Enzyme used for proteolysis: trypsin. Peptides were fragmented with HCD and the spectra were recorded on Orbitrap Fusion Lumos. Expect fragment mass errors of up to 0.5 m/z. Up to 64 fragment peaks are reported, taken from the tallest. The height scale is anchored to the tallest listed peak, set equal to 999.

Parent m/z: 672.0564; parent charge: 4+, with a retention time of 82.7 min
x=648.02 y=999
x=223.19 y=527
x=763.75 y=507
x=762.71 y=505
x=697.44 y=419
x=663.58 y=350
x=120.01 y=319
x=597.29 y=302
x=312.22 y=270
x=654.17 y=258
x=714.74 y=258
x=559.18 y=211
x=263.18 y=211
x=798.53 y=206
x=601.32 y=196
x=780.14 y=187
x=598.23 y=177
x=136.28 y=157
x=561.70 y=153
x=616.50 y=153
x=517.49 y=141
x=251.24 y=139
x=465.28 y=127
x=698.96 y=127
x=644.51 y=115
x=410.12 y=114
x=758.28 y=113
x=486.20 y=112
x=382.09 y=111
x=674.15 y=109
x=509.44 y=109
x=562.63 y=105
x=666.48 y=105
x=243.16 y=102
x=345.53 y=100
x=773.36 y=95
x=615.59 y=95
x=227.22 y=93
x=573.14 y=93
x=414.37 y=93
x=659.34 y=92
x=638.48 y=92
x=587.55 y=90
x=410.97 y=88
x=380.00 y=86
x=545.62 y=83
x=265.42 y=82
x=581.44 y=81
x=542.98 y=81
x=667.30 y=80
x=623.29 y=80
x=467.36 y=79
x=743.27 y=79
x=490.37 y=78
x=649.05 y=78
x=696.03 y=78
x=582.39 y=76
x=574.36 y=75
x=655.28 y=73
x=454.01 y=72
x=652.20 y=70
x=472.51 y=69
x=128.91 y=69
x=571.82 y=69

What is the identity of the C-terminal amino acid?
It is arginine (R).

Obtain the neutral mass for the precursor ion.
In daltons, 2684.196, from (m/z − 1.00728) × 4.

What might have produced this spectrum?
- SYYTDLEAFAMVTAGLC[Carbamidomethyl]HDIDHR	99%

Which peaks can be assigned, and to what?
[(120.01, "imm. F"), (223.19, "a2"), (251.24, "b2"), (312.22, "y2"), (597.29, "y10^2+"), (648.02, "y11^2+"), (697.44, "y12^2+"), (743.27, "b6"), (758.28, "y20^3+"), (762.71, "y13^2+"), (798.53, "y14^2+")]

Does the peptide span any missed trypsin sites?
Zero missed sites.

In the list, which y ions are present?
y2, y10, y11, y12, y13, y14 and y20.